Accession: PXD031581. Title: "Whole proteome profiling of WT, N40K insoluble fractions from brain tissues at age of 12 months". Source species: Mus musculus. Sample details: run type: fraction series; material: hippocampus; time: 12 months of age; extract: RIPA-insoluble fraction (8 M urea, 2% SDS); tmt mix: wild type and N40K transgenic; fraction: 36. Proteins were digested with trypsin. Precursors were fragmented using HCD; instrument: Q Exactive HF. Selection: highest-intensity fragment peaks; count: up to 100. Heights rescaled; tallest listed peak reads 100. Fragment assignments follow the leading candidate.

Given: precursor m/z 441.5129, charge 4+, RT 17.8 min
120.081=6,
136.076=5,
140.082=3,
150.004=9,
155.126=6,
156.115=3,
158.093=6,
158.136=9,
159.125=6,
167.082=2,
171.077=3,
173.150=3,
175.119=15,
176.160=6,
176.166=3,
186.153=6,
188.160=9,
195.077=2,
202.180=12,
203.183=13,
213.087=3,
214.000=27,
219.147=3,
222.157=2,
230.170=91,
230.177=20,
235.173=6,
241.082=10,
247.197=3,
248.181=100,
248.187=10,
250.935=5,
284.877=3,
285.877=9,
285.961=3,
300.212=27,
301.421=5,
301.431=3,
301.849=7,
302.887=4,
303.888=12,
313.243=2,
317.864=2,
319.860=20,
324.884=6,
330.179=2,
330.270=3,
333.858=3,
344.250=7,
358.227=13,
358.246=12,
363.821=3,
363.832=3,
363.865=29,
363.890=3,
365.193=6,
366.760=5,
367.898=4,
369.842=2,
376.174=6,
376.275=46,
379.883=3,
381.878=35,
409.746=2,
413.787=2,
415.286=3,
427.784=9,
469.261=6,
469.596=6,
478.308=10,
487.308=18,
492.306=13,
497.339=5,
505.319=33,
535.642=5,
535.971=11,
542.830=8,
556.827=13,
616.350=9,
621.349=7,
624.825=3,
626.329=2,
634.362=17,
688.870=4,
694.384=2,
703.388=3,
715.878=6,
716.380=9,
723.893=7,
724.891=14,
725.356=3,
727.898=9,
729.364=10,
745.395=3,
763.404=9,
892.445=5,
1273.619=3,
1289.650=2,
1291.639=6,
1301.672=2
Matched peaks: y1 +K(+229.16) = 376.275, y2 +E = 505.319, y3 +E = 634.362, y4 +E = 763.404, y5 +E = 892.445, b7++ = 694.384, y2-H2O = 487.308, y3-H2O = 616.350, y4-H2O = 745.395, b3-NH3++ = 427.784, b4-NH3++ = 492.306, b5-NH3++ = 556.827, b6-NH3++ = 621.349, cleaved tag = 230.170
Ranking:
#1 (+229.16)-K(+229.16)RQEEEEK(+229.16) (45%)
#2 (+229.16)-QK(+229.16)REEEEK(+229.16) (45%)
The fragments do not clearly separate these candidates.
Measured neutral mass: 1762.022 Da